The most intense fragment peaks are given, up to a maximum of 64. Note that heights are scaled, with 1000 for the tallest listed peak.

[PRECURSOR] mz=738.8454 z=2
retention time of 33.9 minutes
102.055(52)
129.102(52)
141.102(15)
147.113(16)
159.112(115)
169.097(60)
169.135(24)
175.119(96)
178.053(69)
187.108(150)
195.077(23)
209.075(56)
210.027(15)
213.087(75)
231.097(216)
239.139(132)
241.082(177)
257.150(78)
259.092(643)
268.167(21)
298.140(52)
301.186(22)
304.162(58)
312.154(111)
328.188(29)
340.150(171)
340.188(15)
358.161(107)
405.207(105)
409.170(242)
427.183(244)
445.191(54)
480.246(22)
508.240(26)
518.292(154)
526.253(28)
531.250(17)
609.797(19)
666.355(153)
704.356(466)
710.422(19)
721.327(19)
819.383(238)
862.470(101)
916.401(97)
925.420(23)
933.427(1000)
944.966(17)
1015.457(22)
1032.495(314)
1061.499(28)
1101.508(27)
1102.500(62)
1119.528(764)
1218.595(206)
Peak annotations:
mz,ion
102.055,a1
159.112,int VS-28
169.097,int VS-18
175.119,y1
187.108,int VS
231.097,a2
241.082,b2-18
259.092,b2
304.162,y2
340.150,b3-18
358.161,b3
405.207,y3
427.183,b4-18
445.191,b4
508.240,y9-17(2+)
518.292,y4
526.253,b5-18
609.797,y11(2+)
704.356,y6
819.383,y7
916.401,y8-17
933.427,y8
1032.495,y9
1101.508,y10-18
1102.500,y10-17
1119.528,y10
1218.595,y11
Putative IDs: {"EEVSVNDGELTER": 0.99}
Modifications: none
Calculated monoisotopic mass: 1475.6740 Da
Mass error: +1.5 ppm
From protein: Trigger factor (tig, A0A9R0UC52)
Position in protein: 364-376
Organism: Amycolatopsis mediterranei

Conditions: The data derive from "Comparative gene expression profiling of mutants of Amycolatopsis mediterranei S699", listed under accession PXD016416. Sample species: Amycolatopsis mediterranei S699. The digesting enzyme was trypsin. The instrument was Q Exactive.